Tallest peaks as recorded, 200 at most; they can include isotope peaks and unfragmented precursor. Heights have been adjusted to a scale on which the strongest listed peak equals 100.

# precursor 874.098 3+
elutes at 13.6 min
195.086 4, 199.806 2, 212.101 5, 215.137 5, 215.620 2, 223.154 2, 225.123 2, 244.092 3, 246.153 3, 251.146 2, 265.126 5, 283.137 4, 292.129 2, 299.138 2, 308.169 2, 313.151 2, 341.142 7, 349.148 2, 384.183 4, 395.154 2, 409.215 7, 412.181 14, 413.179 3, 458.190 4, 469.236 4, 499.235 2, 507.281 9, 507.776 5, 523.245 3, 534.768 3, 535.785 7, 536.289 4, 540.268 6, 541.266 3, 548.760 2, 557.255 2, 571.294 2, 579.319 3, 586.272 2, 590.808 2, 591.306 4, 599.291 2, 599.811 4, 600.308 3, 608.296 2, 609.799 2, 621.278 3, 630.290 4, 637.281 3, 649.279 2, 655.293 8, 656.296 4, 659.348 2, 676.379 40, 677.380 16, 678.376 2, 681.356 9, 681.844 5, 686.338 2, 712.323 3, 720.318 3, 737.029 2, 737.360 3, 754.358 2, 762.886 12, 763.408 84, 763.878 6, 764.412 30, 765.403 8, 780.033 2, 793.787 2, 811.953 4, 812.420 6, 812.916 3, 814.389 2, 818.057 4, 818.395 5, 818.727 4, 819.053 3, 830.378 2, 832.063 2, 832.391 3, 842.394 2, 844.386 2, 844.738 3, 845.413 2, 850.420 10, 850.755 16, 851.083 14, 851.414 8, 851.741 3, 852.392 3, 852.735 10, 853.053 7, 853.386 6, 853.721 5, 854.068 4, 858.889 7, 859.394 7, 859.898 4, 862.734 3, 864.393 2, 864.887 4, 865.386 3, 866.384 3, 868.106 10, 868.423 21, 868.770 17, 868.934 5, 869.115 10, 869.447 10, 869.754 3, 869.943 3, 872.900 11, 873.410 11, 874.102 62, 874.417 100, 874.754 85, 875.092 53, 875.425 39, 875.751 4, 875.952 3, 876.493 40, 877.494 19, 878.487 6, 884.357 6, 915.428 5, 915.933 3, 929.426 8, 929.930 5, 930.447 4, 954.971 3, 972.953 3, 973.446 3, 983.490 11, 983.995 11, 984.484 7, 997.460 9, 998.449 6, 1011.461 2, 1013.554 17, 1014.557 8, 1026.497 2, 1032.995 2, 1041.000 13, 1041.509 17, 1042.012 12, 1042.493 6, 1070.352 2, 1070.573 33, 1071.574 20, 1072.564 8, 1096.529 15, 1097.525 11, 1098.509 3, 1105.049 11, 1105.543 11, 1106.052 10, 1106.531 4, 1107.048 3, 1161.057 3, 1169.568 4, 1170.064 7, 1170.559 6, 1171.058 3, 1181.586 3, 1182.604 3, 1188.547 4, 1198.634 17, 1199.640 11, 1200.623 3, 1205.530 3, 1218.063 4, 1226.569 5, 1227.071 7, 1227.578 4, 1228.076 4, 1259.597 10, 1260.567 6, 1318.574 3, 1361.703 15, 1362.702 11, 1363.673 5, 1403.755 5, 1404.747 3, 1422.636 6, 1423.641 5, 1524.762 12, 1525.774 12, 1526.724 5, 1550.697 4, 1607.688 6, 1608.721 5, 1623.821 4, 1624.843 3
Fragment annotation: [(246.153, "y2 +AR"), (409.215, "y3 +Y"), (579.319, "y5 +GI"), (676.379, "y6 +P"), (763.408, "y7 +S"), (876.493, "y8 +I"), (1013.554, "y9 +H"), (507.281, "y9^2"), (1070.573, "y10 +G"), (535.785, "y10^2"), (1198.634, "y11 +Q"), (599.811, "y11^2"), (1361.703, "y12 +Y"), (681.356, "y12^2"), (1524.762, "y13 +Y"), (762.886, "y13^2"), (1623.821, "y14 +V"), (812.420, "y14^2"), (954.971, "y17^2 +GDL"), (983.490, "y18^2 +G"), (1041.000, "y19^2 +D"), (1105.049, "y20^2 +K"), (1169.568, "y21^2 +E"), (1226.569, "y22^2 +N"), (850.420, "y23^3 +P"), (283.137, "b3 +APN"), (412.181, "b4 +E"), (540.268, "b5 +K"), (655.293, "b6 +D"), (712.323, "b7 +G"), (884.357, "b9 +GD"), (997.460, "b10 +L"), (499.235, "b10^2"), (1096.529, "b11 +V"), (548.760, "b11^2"), (1259.597, "b12 +Y"), (630.290, "b12^2"), (1422.636, "b13 +Y"), (1550.697, "b14 +Q"), (929.426, "b17^2 +GHI"), (972.953, "b18^2 +S"), (1106.531, "b21^2 +PGI"), (659.348, "y6-NH3"), (1181.586, "y11-NH3"), (590.808, "y11-H2O^2"), (591.306, "y11-NH3^2"), (754.358, "y13-NH3^2"), (1161.057, "y21-NH3^2"), (1218.063, "y22-NH3^2"), (265.126, "b3-H2O"), (395.154, "b4-NH3"), (523.245, "b5-NH3"), (637.281, "b6-H2O"), (864.393, "b16-NH3^2"), (384.183, "a4"), (868.106, "p-H2O^3"), (868.423, "p-NH3^3"), (195.086, "int GH"), (212.101, "int PN"), (223.154, "int HI-CO"), (244.092, "int NE"), (251.146, "int HI"), (292.129, "int YQ"), (308.169, "int GHI"), (341.142, "int PNE"), (349.148, "int YQG"), (469.236, "int PNEK"), (536.289, "y10^2 M+1"), (600.308, "y11^2 M+1"), (656.296, "b6 M+1"), (677.380, "y6 M+1"), (764.412, "y7 M+1"), (812.916, "y14^2 M+1"), (850.755, "y23^3 M+1"), (851.083, "y23^3 M+2"), (851.414, "y23^3 M+3"), (864.887, "b16-NH3^2 M+1"), (865.386, "b16-NH3^2 M+2"), (877.494, "y8 M+1"), (929.930, "b17^2 M+1"), (973.446, "b18^2 M+1"), (983.995, "y18^2 M+1"), (1014.557, "y9 M+1"), (1041.509, "y19^2 M+1"), (1042.012, "y19^2 M+2"), (1071.574, "y10 M+1"), (1097.525, "b11 M+1"), (1105.543, "y20^2 M+1"), (1106.052, "y20^2 M+2"), (1170.064, "y21^2 M+1"), (1170.559, "y21^2 M+2"), (1171.058, "y21^2 M+3"), (1199.640, "y11 M+1"), (1227.071, "y22^2 M+1"), (1227.578, "y22^2 M+2"), (1228.076, "y22^2 M+3"), (1362.702, "y12 M+1"), (1423.641, "b13 M+1"), (1525.774, "y13 M+1")]
Possible peptides:
* APNEKDGGDLVYYQGHISPGIYAR: 99%
Mods: none

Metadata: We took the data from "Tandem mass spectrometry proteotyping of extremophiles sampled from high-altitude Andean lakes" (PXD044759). Sample details: organism: unclassified Chromatiaceae bacterium; strain: isolate SS13; material: cells. Proteolytic enzyme: trypsin. The spectra were recorded on Q Exactive HF.